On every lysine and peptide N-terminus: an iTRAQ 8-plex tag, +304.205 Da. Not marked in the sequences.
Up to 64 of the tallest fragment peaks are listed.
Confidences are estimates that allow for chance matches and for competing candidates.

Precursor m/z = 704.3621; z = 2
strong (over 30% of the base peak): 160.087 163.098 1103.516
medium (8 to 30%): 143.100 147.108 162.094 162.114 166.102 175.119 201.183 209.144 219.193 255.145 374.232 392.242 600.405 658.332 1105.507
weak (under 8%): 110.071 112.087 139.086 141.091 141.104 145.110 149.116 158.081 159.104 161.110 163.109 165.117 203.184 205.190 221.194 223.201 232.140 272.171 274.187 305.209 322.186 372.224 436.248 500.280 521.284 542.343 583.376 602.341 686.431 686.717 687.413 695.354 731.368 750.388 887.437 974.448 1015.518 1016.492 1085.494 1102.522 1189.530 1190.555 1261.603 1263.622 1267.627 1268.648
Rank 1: SETQPMASPR [fairly high]
PTMs: only the fixed ones | Intensity explained: 14% | Backbone bonds with an ion: 5 of 9 | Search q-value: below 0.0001 | Protein match: Phosphofurin acidic cluster sorting protein 1 (A0A3Q1FJM6) | Protein positions: 423-432 | Order taken from the database: T3-Q4, P5-S8
Ion assignments: 175.119 is y1 +R | 272.171 is y2 +P | 658.332 is y6 | 887.437 is y8 +TQ | 1016.492 is y9 +E | 392.242 is b1 +S | 521.284 is b2 +E | 750.388 is b4 +TQ | 255.145 is y2-NH3 | 695.354 is precursor-H2O(2+) | 112.087 is imm. R-NH3

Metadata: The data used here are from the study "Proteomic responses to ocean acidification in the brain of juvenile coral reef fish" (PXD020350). This one is from Acanthochromis polyacanthus. Recorded for this sample: material: whole brain; time: juvenile, 5 weeks old; extract: protein, tryptic peptides, SCX fractionated; mixed channels: control and elevated CO2 (short-term, long-term, inter-generational) for sensitive and tolerant parental phenotypes. The digesting enzyme was trypsin. MS instrument: Q Exactive HF.